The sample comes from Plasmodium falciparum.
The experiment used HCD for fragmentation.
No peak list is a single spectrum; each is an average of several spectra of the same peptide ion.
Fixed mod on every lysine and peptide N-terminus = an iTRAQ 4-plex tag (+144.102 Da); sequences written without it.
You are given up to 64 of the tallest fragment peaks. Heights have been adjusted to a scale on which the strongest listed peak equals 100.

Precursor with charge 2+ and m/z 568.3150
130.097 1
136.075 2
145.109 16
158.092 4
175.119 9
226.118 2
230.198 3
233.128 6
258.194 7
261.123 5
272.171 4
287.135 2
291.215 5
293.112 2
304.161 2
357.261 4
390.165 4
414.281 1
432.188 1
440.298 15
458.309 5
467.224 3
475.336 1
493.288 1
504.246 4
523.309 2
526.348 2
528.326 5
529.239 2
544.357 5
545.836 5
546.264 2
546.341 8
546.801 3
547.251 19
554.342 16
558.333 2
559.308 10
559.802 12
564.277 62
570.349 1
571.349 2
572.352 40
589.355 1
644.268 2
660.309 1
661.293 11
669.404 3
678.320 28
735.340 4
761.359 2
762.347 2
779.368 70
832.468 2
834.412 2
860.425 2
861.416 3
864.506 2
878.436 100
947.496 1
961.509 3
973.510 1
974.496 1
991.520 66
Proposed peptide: IVTNPYER (0.99)
Modified residues: only the fixed ones; Molecular formula: C48[13C]3H82N13[15N]O15; Theoretical neutral mass: 1134.6155 Da
Annotated peaks: 136.075 (immonium Y), 145.109 (tag ion), 158.092 (y1-NH3), 175.119 (y1), 230.198 (a1), 233.128 (int(PY-CO)), 258.194 (b1), 261.123 (int(PY)), 287.135 (y2-NH3), 293.112 (int(YE)), 304.161 (y2), 357.261 (b2), 390.165 (int(PYE)), 440.298 (b3-H2O), 458.309 (b3), 467.224 (y3), 544.357 (a4), 546.264 (y4-H2O), 547.251 (y4-NH3), 554.342 (b4-H2O), 559.308 (parent-H2O++), 559.802 (parent-NH3++), 564.277 (y4), 572.352 (b4), 660.309 (y5-H2O), 661.293 (y5-NH3), 669.404 (b5), 678.320 (y5), 761.359 (y6-H2O), 762.347 (y6-NH3), 779.368 (y6), 832.468 (b6), 860.425 (y7-H2O), 861.416 (y7-NH3), 878.436 (y7), 961.509 (b7)